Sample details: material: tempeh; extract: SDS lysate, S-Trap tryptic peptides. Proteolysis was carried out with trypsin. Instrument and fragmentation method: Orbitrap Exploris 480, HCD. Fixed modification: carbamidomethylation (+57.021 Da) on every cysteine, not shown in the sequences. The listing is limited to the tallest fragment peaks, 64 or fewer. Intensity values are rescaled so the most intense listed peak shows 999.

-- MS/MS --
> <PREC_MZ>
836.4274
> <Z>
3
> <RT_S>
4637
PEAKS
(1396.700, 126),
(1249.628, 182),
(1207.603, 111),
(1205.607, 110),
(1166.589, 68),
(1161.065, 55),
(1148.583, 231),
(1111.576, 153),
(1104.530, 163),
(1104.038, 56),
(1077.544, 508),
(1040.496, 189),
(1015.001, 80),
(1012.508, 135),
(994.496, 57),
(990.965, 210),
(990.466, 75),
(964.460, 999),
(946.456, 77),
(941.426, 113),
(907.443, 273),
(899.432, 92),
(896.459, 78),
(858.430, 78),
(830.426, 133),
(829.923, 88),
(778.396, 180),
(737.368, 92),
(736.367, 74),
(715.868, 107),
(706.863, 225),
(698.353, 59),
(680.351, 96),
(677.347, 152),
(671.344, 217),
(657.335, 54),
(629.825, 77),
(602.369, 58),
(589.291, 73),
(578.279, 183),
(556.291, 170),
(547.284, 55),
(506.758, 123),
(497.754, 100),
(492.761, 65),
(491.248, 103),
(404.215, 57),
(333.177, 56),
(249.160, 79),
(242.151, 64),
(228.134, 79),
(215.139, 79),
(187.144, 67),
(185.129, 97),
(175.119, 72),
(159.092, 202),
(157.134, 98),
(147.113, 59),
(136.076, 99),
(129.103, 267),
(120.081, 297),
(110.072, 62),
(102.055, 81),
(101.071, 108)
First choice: NPQKEGTGSIVFTAIGETVSSAGEK, probability 99%
Mods: none
Monoisotopic mass: 2506.2551 Da
Matched intensity: 69%
Bonds covered: 15 of 24
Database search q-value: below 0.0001
Neutral mass: 2506.260 Da
Order not shown by the fragments: N1-S9, G23-E24
Peaks accounted for:
101.071	imm(Q)
102.055	imm(E)
120.081	imm(F)
129.103	y1-H2O
147.113	y1
157.134	internal-AI-CO
185.129	internal-AI
242.151	internal-AIG
333.177	y3
404.215	y4
491.248	y5
497.754	b10-H2O^2
506.758	b10^2
547.284	b11-H2O^2
556.291	b11^2
578.279	y6
629.825	b12^2
671.344	b13-H2O^2
677.347	y7
680.351	b13^2
706.863	b14-H2O^2
715.868	b14^2
778.396	y8
830.426	precursor-H2O^3
899.432	b9
907.443	y9
946.456	y10-H2O
964.460	y10
994.496	b10-H2O
1012.508	b10
1077.544	y11
1111.576	b11
1148.583	y12
1249.628	y13
1396.700	y14